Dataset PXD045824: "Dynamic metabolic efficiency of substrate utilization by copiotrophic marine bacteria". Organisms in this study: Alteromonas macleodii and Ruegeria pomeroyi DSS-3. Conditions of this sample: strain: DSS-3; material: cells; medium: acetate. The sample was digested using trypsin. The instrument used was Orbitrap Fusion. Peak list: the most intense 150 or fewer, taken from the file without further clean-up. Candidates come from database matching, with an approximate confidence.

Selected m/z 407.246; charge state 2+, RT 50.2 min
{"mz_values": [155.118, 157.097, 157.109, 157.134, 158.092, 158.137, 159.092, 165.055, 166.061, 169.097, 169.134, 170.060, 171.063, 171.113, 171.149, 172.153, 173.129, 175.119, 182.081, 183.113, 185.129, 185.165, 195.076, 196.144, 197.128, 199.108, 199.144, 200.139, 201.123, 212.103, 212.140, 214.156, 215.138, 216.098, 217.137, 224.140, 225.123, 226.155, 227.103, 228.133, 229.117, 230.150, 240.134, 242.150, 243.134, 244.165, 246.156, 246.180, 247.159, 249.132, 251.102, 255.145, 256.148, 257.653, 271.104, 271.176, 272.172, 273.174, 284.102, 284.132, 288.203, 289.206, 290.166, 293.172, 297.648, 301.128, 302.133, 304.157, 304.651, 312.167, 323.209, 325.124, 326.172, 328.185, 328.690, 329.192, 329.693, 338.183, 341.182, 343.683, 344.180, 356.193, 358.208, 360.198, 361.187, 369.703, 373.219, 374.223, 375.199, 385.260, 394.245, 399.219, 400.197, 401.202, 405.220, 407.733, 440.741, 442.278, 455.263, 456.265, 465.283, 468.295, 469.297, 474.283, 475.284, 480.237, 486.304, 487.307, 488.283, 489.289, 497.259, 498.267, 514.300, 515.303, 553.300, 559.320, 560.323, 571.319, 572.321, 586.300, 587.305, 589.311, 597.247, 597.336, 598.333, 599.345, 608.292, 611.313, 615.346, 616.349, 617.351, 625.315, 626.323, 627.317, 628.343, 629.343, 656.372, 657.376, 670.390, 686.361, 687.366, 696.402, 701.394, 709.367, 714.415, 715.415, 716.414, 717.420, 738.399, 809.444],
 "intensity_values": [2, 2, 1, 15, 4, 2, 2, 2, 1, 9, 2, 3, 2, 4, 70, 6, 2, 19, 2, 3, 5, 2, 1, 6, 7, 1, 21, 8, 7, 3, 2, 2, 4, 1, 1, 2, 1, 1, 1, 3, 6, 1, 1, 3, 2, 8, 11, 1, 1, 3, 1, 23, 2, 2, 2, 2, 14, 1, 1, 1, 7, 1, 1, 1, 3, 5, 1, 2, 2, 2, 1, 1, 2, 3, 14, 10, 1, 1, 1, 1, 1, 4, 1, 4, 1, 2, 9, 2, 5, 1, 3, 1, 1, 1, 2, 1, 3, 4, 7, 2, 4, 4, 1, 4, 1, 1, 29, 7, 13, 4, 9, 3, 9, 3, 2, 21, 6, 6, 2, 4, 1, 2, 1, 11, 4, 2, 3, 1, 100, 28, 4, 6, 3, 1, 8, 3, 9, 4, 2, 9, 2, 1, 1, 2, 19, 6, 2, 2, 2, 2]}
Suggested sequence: VVELTPR
Match probability: 99%
Modifications: none
Monoisotopic mass: 812.4756 Da
Explained intensity: 53%
Bond coverage: 6 of 6
Protein: Transcriptional regulator, LuxR family (SPO1012, Q5LUP1)
Species: Ruegeria pomeroyi
Residues the ladder does not order: none
Peak identities: {"615.346": "y5", "171.149": "a2", "486.304": "y4", "616.349": "y5 iso1", "255.145": "y2-NH3", "199.144": "b2", "175.119": "y1", "714.415": "y6", "272.172": "y2", "597.336": "y5-H2O", "373.219": "y3", "487.307": "y4 iso1", "201.123": "int VE-CO", "197.128": "int LT-H2O", "172.153": "a2 iso1", "715.415": "y6 iso1", "229.117": "int VE", "158.092": "y1-NH3", "171.113": "int TP-CO", "468.295": "y4-H2O", "356.193": "y3-NH3", "617.351": "y5 iso2", "215.138": "int LT", "328.185": "b3", "243.134": "int EL", "716.414": "y6 iso2", "374.223": "y3 iso1", "326.172": "int ELT-H2O", "256.148": "y2-NH3 iso1", "273.174": "y2 iso1", "225.123": "int EL-H2O", "157.109": "y1-H2O", "199.108": "int TP", "696.402": "y6-H2O", "344.180": "int ELT", "469.297": "y4-H2O iso1"}